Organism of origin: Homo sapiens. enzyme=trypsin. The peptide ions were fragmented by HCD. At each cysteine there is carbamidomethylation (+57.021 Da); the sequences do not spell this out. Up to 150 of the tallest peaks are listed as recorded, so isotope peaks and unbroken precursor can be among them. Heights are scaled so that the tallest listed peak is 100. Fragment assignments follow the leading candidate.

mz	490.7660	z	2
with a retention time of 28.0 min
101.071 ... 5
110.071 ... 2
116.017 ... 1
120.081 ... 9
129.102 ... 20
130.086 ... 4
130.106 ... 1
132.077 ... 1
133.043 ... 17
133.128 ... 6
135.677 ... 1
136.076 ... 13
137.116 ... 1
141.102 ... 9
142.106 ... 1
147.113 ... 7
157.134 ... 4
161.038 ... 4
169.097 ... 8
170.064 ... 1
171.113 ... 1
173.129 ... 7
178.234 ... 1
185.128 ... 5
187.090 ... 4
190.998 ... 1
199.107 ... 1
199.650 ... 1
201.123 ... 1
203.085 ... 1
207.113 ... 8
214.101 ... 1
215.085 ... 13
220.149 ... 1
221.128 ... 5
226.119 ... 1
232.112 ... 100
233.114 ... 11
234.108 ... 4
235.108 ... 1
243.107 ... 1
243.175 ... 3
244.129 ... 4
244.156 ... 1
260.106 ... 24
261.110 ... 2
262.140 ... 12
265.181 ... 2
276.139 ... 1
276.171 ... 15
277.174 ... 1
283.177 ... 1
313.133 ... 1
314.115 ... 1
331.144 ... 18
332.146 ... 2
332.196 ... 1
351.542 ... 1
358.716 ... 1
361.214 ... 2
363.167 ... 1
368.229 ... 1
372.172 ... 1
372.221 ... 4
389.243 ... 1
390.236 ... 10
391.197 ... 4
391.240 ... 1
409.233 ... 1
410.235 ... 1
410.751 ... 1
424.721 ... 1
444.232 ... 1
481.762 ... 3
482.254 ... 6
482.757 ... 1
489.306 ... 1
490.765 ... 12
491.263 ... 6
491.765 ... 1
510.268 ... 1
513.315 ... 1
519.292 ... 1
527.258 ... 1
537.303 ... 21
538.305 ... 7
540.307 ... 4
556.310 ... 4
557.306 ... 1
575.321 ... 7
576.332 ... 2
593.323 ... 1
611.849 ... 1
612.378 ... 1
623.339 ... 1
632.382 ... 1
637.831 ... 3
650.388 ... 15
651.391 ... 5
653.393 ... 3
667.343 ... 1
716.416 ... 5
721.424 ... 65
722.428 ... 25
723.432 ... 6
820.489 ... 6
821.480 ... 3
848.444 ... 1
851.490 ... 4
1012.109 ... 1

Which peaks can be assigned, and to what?
y1 +K = 147.11; y2 +D = 262.14; y3 +K = 390.24; y4 +F = 537.30; y5 +I = 650.39; y6 +A = 721.42; y6++ = 361.21; y7 +V = 820.49; y7++ = 410.75; b2 +CV = 260.11; b3 +A = 331.14; b4 +I = 444.23; y1-H2O = 129.10; y1-NH3 = 130.09; y2-H2O = 244.13; y3-H2O = 372.22; y4-H2O = 519.29; y5-H2O = 632.38; b3-H2O = 313.13; a1 = 133.04; a2 = 232.11; precursor-H2O++ = 481.76; precursor-NH3++ = 482.25; precursor++ = 490.77; int(AI-CO) = 157.13; int(VA) = 171.11; int(AI) = 185.13; int(FK) = 276.17; int(AIF) = 332.20; int(FKD) = 391.20; immonium F = 120.08; y1-H2O M+1 = 130.11; a2 M+1 = 233.11; b2 M+1 = 261.11; int(FK) M+1 = 277.17; b3 M+1 = 332.15; y3 M+1 = 391.24; precursor-NH3++ M+1 = 482.76; precursor++ M+1 = 491.26; precursor++ M+2 = 491.77; y4 M+1 = 538.31; y5 M+1 = 651.39; y6 M+1 = 722.43; y6 M+2 = 723.43

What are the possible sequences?
1. CVAIFKDK | confident, 99%

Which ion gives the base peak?
Ion: a2. m/z: 232.112. Corresponds to the first 2 residues (CV), charge 1+, minus CO.

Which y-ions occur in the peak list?
y1, y2, y3, y4, y5, y6 and y7.

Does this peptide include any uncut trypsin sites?
Yes; the enzyme missed 1, after K6.

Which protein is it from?
mRNA export factor RAE1 (RAE1, P78406), residues 217 to 224.